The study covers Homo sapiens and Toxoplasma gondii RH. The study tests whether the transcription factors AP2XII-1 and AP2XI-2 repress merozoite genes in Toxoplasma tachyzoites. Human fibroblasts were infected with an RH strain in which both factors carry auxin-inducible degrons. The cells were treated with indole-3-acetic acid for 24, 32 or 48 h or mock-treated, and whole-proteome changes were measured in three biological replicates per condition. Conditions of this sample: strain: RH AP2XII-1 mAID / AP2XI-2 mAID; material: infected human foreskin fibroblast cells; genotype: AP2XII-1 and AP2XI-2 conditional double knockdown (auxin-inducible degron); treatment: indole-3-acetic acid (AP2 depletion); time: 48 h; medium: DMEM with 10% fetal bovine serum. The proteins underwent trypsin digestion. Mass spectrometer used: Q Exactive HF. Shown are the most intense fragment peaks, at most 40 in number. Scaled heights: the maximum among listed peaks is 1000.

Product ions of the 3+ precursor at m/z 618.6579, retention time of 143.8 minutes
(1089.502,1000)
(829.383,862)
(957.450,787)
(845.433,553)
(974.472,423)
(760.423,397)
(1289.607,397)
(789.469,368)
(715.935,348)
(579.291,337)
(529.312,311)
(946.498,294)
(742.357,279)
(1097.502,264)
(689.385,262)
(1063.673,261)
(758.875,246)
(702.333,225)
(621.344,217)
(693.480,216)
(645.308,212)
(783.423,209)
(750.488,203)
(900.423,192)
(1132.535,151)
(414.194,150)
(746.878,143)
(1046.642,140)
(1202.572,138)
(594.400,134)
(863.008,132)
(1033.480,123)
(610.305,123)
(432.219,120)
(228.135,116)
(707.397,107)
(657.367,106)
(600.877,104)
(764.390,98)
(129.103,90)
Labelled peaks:
* 432.219 = y4
* 579.291 = y5
* 742.357 = y6
* 829.383 = y7
* 900.423 = y8
* 957.450 = y9
* 594.400 = b6
* 750.488 = b8
* 1097.502 = y11-CH4SO
Interpretation: KLALPAVGM(ox)GASYFAADR
Confidence in the match: strong
Also possible: none found
Calculated monoisotopic mass: 1852.9506 Da | Share of listed intensity explained: 29% | Organism: Toxoplasma gondii
Likely interfering peptide: GVALLNSLDEGMQPEKR (3+, m/z 619.66): b3 228.135, y4 529.312, y5 657.367, y7 845.433, y8 974.472, y9 1089.502